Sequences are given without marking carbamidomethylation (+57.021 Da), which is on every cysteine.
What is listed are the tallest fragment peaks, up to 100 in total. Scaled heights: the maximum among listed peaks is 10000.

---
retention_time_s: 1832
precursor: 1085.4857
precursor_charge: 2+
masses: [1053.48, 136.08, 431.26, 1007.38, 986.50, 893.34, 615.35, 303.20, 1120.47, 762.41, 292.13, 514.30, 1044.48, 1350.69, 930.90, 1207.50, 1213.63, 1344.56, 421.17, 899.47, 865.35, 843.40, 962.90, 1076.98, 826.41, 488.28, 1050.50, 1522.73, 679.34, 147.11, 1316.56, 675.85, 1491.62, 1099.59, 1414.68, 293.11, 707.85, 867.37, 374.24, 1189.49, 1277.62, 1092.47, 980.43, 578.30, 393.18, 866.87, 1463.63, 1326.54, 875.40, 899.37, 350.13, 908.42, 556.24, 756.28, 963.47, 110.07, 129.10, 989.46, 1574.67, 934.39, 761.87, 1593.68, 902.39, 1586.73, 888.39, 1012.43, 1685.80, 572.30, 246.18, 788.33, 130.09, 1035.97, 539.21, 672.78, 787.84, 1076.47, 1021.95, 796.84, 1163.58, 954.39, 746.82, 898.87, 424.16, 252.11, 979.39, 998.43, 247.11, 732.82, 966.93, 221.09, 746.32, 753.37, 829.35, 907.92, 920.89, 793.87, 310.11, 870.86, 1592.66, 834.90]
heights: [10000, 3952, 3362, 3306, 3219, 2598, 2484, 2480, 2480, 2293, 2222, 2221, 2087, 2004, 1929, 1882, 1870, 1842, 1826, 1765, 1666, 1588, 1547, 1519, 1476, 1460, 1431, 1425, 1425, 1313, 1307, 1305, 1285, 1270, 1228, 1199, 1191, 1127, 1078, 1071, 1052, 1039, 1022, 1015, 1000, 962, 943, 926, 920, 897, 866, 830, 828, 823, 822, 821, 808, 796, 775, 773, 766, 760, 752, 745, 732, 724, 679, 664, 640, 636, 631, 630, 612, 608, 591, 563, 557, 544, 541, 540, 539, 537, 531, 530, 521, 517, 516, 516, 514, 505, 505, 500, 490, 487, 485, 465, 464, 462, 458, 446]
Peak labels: [(147.11, "y1 +K"), (246.18, "y2 +V"), (303.20, "y3 +G"), (374.24, "y4 +A"), (431.26, "y5 +G"), (578.30, "y6 +M[Oxidation]"), (679.34, "y7 +T"), (826.41, "y8 +F"), (963.47, "y9 +H"), (1050.50, "y10 +S"), (1163.58, "y11 +L"), (1277.62, "y12 +N"), (1414.68, "y13 +H"), (707.85, "y13(2+)"), (1586.73, "y15 +GD"), (793.87, "y15(2+)"), (875.40, "y16(2+) +Y"), (292.13, "b3 +AGY"), (421.17, "b4 +E"), (756.28, "b7 +YGD"), (893.34, "b8 +H"), (1007.38, "b9 +N"), (1120.47, "b10 +L"), (1207.50, "b11 +S"), (1344.56, "b12 +H"), (672.78, "b12(2+)"), (1491.62, "b13 +F"), (746.32, "b13(2+)"), (1592.66, "b14 +T"), (796.84, "b14(2+)"), (898.87, "b16(2+) +M[Oxidation]G"), (934.39, "b17(2+) +A"), (962.90, "b18(2+) +G"), (1012.43, "b19(2+) +V"), (129.10, "y1-18"), (130.09, "y1-17"), (514.30, "y6-64"), (615.35, "y7-64"), (762.41, "y8-64"), (899.47, "y9-64"), (986.50, "y10-64"), (1099.59, "y11-64"), (1213.63, "y12-64"), (1350.69, "y13-64"), (675.85, "y13-64(2+)"), (1522.73, "y15-64"), (761.87, "y15-64(2+)"), (1685.80, "y16-64"), (843.40, "y16-64(2+)"), (1189.49, "b11-18"), (1326.54, "b12-18"), (1574.67, "b14-18"), (787.84, "b14-18(2+)"), (788.33, "b14-17(2+)"), (954.39, "b18-17(2+)"), (393.18, "a4"), (865.35, "a8"), (979.39, "a9"), (1092.47, "a10"), (1316.56, "a12"), (1463.63, "a13"), (1053.48, "prec-64(2+)"), (1076.47, "prec-18(2+)"), (221.09, "internal-GY"), (252.11, "internal-HN"), (293.11, "internal-YE"), (310.11, "internal-GDH"), (350.13, "internal-GYE"), (424.16, "internal-GDHN"), (110.07, "imm(H)"), (136.08, "imm(Y)"), (746.82, "b13(2+) iso1"), (899.37, "b16(2+) iso1"), (1593.68, "b14 iso1")]
Rank 1: AGYEYGDHNLSHFTM[Oxidation]GAGVK
Estimated confidence: near certain
Competing matches: none close
Calculated mass: 2168.9586 Da
Precursor error: -0.8 ppm
Backbone bonds with an ion: 16 of 19
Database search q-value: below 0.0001
Order not fixed by the main ion series: A1-Y3, G6-D7

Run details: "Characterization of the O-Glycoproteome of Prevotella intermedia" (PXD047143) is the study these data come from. Sample source (organism): Prevotella intermedia ATCC 25611 = DSM 20706. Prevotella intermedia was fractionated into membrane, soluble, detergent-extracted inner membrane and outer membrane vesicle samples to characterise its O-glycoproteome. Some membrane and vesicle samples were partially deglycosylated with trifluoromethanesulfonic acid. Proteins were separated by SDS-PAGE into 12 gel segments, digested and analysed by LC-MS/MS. The sample was digested using trypsin. Analysis was carried out on Orbitrap Fusion Lumos.